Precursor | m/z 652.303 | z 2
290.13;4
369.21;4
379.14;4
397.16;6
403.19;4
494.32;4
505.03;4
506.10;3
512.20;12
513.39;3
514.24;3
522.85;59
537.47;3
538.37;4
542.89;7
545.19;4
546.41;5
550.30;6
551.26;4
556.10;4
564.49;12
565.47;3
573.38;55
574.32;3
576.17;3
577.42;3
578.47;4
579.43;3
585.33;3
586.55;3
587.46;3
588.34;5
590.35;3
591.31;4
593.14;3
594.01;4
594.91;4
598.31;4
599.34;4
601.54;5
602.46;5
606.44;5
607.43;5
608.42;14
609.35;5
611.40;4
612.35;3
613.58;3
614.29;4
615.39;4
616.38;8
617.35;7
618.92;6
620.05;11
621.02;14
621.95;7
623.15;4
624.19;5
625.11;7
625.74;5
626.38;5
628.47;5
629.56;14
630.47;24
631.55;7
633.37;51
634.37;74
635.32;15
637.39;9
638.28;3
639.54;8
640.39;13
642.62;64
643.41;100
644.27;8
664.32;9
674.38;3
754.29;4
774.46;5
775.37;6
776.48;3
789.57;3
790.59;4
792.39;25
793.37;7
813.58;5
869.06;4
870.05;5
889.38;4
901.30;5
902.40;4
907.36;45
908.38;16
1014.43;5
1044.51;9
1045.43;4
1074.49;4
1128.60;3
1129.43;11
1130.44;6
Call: SATHDQNFLDR - 0.99
Calculated monoisotopic mass: 1302.5953 Da | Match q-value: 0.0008 | Protein's organism: Clostridioides difficile
Annotated peaks: {"y2": 290.13, "a4": 369.21, "b4-H2O": 379.14, "b4": 397.16, "y3": 403.19, "b5": 512.20, "b5 13C": 513.39, "y8²⁺": 522.85, "y4": 550.30, "y9-H2O²⁺": 564.49, "y9²⁺": 573.38, "b6": 640.39, "precursor-H2O²⁺": 643.41, "y5": 664.32, "b7": 754.29, "y6-H2O": 774.46, "y6-NH3": 775.37, "y6-NH3 13C": 776.48, "y6": 792.39, "y6 13C": 793.37, "y7-H2O": 889.38, "b8": 901.30, "y7": 907.36, "y7 13C": 908.38, "b9": 1014.43, "y8": 1044.51, "y8 13C": 1045.43, "b10": 1129.43, "b10 13C": 1130.44}

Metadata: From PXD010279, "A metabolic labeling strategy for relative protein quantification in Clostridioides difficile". The sample derives from Clostridioides difficile 630. Cytosolic protein from sonicated cells, 14N sample mixed 1:1 with 15N heavy standard, SDS-PAGE with 10 gel slices, in-gel trypsin digestion, iRT peptides; nanoLC C18 80 min gradient, LTQ Orbitrap Velos Pro, top-20 DDA. Experimental condition: strain: 630Δerm; material: cells; extract: cytosolic protein fraction; medium: brain heart infusion (BHI) complex medium; time: early stationary phase; internal standard: 15N-labelled cells grown on 15N-CDCM. Proteins were subjected to digestion with trypsin. Instrument: LTQ Orbitrap Velos; fragmentation: CID. MS2 resolution: low (0.5 m/z tolerance).